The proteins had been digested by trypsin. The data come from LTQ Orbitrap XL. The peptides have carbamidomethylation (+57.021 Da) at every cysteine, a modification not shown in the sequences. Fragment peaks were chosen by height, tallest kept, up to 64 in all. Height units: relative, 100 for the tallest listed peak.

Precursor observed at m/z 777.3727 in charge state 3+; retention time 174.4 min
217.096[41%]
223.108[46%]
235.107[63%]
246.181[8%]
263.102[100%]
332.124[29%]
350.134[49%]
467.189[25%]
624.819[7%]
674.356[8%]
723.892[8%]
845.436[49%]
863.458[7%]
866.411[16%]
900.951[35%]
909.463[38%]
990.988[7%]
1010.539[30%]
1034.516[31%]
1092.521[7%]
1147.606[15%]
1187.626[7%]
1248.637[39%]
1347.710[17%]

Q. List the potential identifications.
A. FDSYQNEVVTHFNSTAMLVK (prob. 99%)

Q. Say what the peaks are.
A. b2 263.102 | a2 235.107 | y15^2 845.436 | b3 350.134 | y11 1248.637 | y16^2 909.463 | y16-17^2 900.951 | y18^2 1034.516 | y9 1010.539 | b3-18 332.124 | y12 1347.710 | y10 1147.606 | y12^2 674.356 | y2 246.181 | y13^2 723.892 | b19^2 1092.521 | y11^2 624.819 | y8 863.458 | y17^2 990.988

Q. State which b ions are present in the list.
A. b2, b3 and b19.

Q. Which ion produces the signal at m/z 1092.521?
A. m/z: 1092.521 | Ion: b19^2 | Description: the first 19 residues (FDSYQNEVVTHFNSTAMLV), charge 2+

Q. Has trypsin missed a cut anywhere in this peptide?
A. No missed sites.